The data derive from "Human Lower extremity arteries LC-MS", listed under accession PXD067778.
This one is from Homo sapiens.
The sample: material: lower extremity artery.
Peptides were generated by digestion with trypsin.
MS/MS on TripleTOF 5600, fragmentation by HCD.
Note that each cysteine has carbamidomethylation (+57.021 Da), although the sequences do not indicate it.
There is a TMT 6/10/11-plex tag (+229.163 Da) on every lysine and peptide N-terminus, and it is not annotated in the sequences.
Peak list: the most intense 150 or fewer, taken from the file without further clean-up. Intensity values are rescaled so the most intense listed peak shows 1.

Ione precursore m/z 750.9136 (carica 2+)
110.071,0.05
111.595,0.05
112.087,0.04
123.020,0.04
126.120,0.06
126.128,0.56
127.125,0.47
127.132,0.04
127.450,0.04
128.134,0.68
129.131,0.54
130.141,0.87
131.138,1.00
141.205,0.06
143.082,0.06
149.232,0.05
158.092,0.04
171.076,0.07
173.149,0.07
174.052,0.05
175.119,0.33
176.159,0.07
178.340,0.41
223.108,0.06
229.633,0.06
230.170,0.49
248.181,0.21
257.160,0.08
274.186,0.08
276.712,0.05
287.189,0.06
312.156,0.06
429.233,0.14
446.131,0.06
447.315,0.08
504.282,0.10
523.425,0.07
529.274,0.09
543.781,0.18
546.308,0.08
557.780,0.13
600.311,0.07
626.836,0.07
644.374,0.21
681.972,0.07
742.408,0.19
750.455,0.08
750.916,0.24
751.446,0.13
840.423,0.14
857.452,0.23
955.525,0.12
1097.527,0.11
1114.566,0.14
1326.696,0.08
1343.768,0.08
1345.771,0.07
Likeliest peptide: CRPVN(+0.98)QEIVR - 99%
Modifications: deamidation on N5
Monoisotopic mass: 1499.8081 Da
Error: +3.0 ppm
Bonds covered: 5 of 9
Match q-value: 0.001
Source protein: Basement membrane-specific heparan sulfate proteoglycan core protein (HSPG2, P98160)
Organism: Homo sapiens
Observed mass: 1499.813 Da
Stretches of unproven order: C1-R2, P3-N5, Q6-E7
Ion assignments:
131.138	reporter ion
130.141	reporter ion
128.134	reporter ion
126.128	reporter ion
129.131	reporter ion
230.170	tag ion
127.125	reporter ion
175.119	y1
750.916	parent 2+
857.452	b5
644.374	y5
742.408	parent-NH3 2+
840.423	b5-NH3
429.233	b5 2+
1114.566	b7
557.780	b7 2+
955.525	y8
1097.527	b7-NH3
529.274	b2-NH3
274.186	y2
546.308	b2
1326.696	b9
257.160	y2-NH3
312.156	PVN(+0.98) internal
126.120	reporter ion
127.132	reporter ion
158.092	y1-NH3
112.087	imm(R-NH3)